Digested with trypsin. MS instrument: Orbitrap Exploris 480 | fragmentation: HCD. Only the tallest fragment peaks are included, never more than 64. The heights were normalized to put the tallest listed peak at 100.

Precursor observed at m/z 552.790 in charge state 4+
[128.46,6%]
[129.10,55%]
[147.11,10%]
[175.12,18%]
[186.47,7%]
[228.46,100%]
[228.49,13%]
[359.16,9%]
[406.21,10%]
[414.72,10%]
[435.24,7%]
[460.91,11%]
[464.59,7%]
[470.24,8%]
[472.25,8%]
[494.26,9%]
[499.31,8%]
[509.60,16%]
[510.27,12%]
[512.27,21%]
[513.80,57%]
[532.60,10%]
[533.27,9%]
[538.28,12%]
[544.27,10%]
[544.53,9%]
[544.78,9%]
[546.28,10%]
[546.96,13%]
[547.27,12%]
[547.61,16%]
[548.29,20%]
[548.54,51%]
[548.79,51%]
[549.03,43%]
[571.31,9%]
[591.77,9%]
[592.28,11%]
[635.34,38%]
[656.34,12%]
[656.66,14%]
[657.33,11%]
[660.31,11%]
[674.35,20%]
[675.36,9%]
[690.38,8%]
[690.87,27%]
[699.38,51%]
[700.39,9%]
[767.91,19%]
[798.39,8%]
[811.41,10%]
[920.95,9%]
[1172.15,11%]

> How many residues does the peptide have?
Its length is 18 residues.

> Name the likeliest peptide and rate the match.
1. RSDLTTHQQDHLGKRPYR 99%

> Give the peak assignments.
175.12: y1, 359.16: b3, 406.21: b7²⁺, 435.24: y3, 470.24: b8²⁺, 472.25: b4, 512.27: y12³⁺, 513.80: y8²⁺, 548.29: prec-H2O⁴⁺, 548.54: prec-NH3⁴⁺, 548.79: prec-NH3⁴⁺+i, 549.03: prec-NH3⁴⁺+2i, 571.31: y9²⁺, 591.77: b10²⁺, 592.28: b10²⁺+i, 635.34: y10²⁺, 656.34: b6-H2O, 657.33: b6-NH3, 660.31: b11²⁺, 674.35: b6, 690.38: y11-H2O²⁺, 690.87: y11-NH3²⁺, 699.38: y11²⁺, 767.91: y12²⁺, 811.41: b7

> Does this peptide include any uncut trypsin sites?
2, namely after R1 and K14.